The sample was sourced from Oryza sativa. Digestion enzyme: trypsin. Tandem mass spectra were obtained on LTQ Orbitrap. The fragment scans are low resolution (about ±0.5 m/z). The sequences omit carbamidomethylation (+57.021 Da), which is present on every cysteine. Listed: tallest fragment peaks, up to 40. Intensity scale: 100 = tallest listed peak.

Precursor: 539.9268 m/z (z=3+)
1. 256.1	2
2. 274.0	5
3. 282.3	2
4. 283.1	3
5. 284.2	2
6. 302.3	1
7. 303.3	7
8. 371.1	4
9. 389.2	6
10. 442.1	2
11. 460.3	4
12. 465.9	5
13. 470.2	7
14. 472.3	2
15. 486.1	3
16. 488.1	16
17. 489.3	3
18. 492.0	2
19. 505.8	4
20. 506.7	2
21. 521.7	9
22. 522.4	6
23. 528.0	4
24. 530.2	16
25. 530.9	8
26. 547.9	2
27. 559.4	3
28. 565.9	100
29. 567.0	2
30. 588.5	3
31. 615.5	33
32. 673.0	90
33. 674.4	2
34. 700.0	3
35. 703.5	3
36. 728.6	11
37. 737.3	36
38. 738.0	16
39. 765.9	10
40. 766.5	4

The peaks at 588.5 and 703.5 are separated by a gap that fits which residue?
The two peaks differ by 115.0; this matches aspartate (D), residue mass 115.0.

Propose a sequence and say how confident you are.
SGEDVAENIDVADRK
Chance of being right: 0.99

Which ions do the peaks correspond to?
b3 at 274.0, y2 at 303.3, b4-H2O at 371.1, b4 at 389.2, y8++ at 465.9, b5-H2O at 470.2, y4-NH3 at 472.3, b5 at 488.1, y9-H2O++ or y9-NH3++ at 521.7, y9++ at 530.2, b6 at 559.4, y10++ at 565.9, y5 at 588.5, y11++ at 615.5, y12++ at 673.0, y6 at 703.5, y13-H2O++ at 728.6, y13++ at 737.3, y14++ at 765.9

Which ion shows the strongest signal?
Ion y10++ is the peak at m/z 565.9: the last 10 residues (AENIDVADRK), charge 2+.